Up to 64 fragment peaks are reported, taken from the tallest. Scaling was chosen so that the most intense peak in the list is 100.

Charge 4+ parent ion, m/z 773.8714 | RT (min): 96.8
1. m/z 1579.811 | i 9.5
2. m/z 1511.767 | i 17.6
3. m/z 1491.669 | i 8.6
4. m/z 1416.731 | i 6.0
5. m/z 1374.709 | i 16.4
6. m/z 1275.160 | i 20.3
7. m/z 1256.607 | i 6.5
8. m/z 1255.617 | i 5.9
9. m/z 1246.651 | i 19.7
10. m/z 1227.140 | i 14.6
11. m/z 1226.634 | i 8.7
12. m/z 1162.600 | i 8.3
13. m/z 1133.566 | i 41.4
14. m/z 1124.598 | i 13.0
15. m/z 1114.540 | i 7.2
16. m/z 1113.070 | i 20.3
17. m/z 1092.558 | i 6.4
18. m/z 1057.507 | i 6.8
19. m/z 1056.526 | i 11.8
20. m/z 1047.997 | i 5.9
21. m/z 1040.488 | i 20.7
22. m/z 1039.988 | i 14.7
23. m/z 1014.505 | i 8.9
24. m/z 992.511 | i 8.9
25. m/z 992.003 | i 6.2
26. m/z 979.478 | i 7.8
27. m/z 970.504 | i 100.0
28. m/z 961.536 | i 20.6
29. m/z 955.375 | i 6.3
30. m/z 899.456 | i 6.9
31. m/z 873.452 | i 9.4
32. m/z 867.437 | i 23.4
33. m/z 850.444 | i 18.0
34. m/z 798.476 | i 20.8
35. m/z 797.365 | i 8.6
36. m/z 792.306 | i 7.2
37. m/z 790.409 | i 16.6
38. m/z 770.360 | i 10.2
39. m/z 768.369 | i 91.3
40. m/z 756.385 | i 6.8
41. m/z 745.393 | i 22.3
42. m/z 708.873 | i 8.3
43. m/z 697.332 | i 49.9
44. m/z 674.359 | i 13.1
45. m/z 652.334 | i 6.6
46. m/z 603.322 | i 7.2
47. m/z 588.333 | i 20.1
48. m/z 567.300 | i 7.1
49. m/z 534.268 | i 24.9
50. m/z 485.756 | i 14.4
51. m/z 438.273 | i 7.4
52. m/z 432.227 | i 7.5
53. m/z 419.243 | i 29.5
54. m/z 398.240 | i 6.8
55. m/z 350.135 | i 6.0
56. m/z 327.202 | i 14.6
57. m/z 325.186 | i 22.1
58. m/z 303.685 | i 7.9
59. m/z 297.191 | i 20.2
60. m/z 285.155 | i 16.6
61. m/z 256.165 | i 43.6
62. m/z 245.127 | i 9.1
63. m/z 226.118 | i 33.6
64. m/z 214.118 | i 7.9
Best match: KLTSSAPIYYYGFKDNDDFVAYDIMR
Estimated probability: 90%
Calculated monoisotopic mass: 3091.4637 Da
Error: -2.3 ppm
Precursor neutral mass: 3091.456 Da
Assignments:
ion	m/z
y3	419.243
y4	534.268
y5	697.332
y6	768.369
y7	867.437
y8	1014.505
b6	588.333
b8	798.476
b9	961.536
b10	1124.598
b18^2	1039.988
internal AYD	350.135
b18^2 isotope	1040.488
Further peaks fit a co-eluting peptide: AAIAAFPGAVLEDDIKHQIYPQAANAVGSR/4 at m/z 774.16, with b3 256.165, b4 327.202, b5 398.240, y6 603.322, y7 674.359, y8 745.393, y9 873.452, y10 970.504, y11 1133.566, b13 1226.634, y12 1246.651, y13 1374.709, y14 1511.767

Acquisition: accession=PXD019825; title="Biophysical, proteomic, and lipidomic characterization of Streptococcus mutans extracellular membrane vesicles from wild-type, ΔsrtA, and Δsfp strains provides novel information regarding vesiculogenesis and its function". The sample derives from Streptococcus mutans serotype C. Sample details: material: cytoplasmic membrane; medium: Terleckyj defined medium; genotype: wild type. The protease here was trypsin. Instrument: Q Exactive HF.